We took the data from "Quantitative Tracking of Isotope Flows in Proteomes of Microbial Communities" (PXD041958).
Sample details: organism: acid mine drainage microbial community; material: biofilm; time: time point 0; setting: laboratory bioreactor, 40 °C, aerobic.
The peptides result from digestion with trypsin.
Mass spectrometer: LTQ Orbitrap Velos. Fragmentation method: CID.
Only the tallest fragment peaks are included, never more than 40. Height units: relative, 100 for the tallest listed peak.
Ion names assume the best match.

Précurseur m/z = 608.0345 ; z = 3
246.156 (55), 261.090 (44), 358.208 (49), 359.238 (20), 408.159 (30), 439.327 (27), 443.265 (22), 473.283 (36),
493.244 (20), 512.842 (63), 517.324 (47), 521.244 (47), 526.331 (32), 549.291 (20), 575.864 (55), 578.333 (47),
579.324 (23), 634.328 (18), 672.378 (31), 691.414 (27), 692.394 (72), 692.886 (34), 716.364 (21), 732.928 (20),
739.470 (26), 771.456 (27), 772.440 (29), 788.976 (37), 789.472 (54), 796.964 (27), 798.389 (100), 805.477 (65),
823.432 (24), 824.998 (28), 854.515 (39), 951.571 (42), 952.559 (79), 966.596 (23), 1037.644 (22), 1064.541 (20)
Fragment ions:
692.394	y15^2
805.477	y17^2
246.156	y2
672.378	y6
796.964	y17-NH3^2
771.456	y7
439.327	b4
359.238	y3
Candidate sequences:
* IVILGGGVAGTIVANQLAR	90%
PTMs: none
Molecular formula: C81H144N24O23
Calculated mass: 1821.0836 Da
Error: -1.1 ppm
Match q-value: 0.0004
Precursor neutral mass: 1821.082 Da